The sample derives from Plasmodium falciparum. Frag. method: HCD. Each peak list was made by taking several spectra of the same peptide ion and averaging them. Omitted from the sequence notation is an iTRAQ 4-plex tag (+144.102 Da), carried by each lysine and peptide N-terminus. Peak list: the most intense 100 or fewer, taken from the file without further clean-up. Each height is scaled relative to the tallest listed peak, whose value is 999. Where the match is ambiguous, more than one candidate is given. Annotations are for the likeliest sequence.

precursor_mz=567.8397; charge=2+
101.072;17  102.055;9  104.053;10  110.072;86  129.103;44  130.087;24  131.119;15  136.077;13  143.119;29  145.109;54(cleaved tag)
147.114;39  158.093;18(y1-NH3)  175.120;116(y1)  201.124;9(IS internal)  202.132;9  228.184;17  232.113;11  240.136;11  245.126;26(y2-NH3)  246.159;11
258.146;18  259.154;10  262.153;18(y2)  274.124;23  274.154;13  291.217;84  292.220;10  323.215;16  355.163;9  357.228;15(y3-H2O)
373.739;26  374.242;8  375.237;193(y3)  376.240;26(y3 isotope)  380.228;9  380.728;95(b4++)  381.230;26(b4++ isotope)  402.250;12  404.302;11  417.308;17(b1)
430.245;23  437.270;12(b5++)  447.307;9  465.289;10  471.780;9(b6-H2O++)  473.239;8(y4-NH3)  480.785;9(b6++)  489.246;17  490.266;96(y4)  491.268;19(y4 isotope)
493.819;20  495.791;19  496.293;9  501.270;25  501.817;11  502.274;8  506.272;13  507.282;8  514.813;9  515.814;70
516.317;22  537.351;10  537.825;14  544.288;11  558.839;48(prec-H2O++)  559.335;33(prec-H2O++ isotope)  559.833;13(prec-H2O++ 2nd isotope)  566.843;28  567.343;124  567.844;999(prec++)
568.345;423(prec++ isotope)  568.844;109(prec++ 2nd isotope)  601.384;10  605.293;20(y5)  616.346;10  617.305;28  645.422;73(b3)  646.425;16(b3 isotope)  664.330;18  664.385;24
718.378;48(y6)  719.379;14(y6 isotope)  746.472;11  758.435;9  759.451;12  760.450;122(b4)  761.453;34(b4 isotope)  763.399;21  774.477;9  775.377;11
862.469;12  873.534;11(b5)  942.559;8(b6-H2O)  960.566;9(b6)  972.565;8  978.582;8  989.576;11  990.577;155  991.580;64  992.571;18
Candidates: {"KLDDISR": "secure"}
Modifications: only the fixed ones; Formula: C43[13C]6H87N13[15N]2O15; Monoisotopic mass: 1133.6648 Da